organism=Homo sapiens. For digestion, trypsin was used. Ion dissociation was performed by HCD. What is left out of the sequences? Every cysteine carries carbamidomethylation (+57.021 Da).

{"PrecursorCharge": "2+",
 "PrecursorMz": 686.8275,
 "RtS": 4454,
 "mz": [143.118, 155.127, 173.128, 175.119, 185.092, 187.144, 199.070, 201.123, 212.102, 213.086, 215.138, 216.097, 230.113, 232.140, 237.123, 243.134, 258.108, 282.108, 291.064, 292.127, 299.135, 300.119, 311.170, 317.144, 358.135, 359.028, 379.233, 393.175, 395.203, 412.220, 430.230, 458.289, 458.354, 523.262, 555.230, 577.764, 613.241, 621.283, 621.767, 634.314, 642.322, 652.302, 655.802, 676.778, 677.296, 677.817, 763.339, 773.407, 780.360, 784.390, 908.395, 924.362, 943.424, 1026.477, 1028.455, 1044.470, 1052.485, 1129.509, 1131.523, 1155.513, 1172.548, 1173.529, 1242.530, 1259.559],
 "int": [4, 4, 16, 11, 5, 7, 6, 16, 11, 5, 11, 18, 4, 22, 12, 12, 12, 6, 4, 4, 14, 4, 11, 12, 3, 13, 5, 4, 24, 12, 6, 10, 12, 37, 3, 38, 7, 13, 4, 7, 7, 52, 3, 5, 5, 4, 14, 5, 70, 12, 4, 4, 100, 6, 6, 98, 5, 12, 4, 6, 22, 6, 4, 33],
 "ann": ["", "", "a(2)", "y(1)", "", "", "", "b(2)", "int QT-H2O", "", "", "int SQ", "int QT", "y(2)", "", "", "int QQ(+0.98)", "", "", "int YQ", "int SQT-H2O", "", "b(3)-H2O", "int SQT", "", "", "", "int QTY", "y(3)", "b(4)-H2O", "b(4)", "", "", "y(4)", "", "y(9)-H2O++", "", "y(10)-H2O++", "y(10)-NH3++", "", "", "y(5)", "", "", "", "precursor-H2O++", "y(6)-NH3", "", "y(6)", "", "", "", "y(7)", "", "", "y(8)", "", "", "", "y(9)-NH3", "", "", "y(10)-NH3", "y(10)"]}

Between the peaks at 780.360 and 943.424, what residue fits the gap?
A residue mass of 163.063, that of tyrosine (Y), matches the observed gap of 163.064.

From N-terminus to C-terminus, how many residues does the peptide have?
It has 11 residues.

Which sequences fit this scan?
* ISQTYQQ(+0.98)QYGR	95%

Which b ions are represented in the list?
b2 and b4.